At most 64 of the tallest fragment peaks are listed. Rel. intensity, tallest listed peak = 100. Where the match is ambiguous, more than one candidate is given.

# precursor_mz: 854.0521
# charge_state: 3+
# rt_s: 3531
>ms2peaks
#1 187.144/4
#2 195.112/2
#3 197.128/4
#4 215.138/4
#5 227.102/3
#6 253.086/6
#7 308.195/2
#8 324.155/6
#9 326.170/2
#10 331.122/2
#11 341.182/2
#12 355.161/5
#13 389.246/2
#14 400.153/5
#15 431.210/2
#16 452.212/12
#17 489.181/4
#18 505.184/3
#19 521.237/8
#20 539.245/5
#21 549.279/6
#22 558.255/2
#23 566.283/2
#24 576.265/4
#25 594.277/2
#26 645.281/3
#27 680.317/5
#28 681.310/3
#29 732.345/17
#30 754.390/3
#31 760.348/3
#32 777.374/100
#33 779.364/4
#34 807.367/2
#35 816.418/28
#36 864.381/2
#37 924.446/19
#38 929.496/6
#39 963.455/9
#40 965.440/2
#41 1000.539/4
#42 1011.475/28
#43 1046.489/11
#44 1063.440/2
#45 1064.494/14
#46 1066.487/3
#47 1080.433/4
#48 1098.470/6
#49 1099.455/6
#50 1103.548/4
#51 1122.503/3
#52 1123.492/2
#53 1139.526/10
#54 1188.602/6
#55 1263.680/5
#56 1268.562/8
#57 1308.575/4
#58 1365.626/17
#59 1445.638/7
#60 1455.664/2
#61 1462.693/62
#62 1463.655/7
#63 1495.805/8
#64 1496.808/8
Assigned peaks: y(3)+ +TLR = 389.246; y(4)+ +C[Carbamidomethyl] = 549.279; y(5)+ +M = 680.317; y(6)+ +P = 777.374; y(7)+ +F = 924.446; y(8)+ +S = 1011.475; y(9)+ +Q = 1139.526; y(10)+ +E = 1268.562; y(11)+ +P = 1365.626; y(12)+ +P = 1462.693; b(2)+ +LT = 215.138; b(4)+ +ES = 431.210; b(5)+ +Y = 594.277; b(6)+ +S = 681.310; b(10)+ = 1098.470; y(6)-NH3+ = 760.348; y(9)-NH3+ = 1122.503; y(12)-NH3+ = 1445.638; b(2)-H2O+ = 197.128; b(3)-H2O+ = 326.170; b(5)-H2O+ = 576.265; b(9)-H2O+ = 965.440; b(10)-H2O+ = 1080.433; a(2)+ = 187.144; a(5)+ = 566.283; internal PP = 195.112; internal PE = 227.102; internal PPE = 324.155; internal SQD = 331.122; internal PEQ = 355.161; internal PPEQ = 452.212; internal PPEQS = 539.245
Call: LTESYSSSQDPPEQSFPMC[Carbamidomethyl]TLR
Probability correct: 0.99
Other candidates: none close
PTMs: carbamidomethylation on C19
Intensity explained: 64%
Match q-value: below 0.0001
Taxon: Sordaria macrospora
Observed mass: 2559.134 Da
Order taken from the database: L1-T2, E3-S4, S7-D10, T20-R22

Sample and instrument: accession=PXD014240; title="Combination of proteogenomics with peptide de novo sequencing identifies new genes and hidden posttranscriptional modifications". The sample material stems from Sordaria macrospora. The sample: strain: R19027 (wild type); genotype: wild type; genome: PRJNA391581; material: mycelium; time: 7 days; medium: BMM liquid medium; method: trypsin digestion, pH 8. enzyme=trypsin.